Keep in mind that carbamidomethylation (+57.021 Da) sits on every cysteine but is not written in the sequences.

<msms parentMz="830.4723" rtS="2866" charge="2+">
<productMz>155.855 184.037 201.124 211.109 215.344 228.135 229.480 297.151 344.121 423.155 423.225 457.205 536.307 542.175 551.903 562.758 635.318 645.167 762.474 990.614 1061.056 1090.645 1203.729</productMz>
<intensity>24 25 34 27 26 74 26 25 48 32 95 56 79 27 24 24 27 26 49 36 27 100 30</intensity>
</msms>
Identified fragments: 423.225 = y3 +FEK; 536.307 = y4 +L; 762.474 = y6 +LL; 1090.645 = y9 +TNI; 1203.729 = y10 +I; 228.135 = b2 +LN; 457.205 = b4 +ND; 211.109 = b2-NH3; 344.121 = internal NND
Candidates:
- LNNDITNILLLFEK (highly likely, 90%)
Formula: C76H126N18O23
Bond coverage: 6 of 13
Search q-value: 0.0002
Precursor neutral mass: 1658.930 Da
Stretches of unproven order: L1-N2, N3-D4, T6-I8, F12-K14

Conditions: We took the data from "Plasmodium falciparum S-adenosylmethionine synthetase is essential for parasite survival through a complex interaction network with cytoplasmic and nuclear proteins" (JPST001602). The sample: organism: Plasmodium falciparum; strain: NF54; extract: streptavidin pull-down of biotinylated proteins; method: nanoLC-MS/MS Orbitrap Exploris 480 DDA positive mode. Enzyme used for proteolysis: trypsin. Acquired with HCD fragmentation.